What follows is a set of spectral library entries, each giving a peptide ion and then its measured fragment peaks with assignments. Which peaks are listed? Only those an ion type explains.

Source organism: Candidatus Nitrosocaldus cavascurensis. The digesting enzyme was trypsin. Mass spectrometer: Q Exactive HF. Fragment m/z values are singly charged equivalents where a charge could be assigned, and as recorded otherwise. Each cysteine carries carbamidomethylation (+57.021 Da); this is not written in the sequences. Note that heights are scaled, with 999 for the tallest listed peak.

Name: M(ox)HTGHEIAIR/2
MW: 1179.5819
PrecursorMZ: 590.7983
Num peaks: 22
84.045 94 Imm-E-H2O
86.097 345 Imm-L/I
110.071 134 Imm-H
112.087 67 Imm-R-NH3
157.108 51 y(1)-H2O
175.119 410 y(1)
221.103 528 b(2)-CH4SO
285.101 540 b(2)
322.151 105 b(3)-CH4SO
359.239 105 y(3)
386.148 76 b(3)
447.196 55 b(8) 2+
448.751 50 y(8) 2+
472.322 136 y(4)
508.273 102 y(9)-H2O 2+
517.278 174 y(9) 2+
601.366 122 y(5)
738.424 100 y(6)
795.445 734 y(7)
878.478 201 y(8)-H2O
896.493 999 y(8)
1033.550 62 y(9)
Reliability: 0.99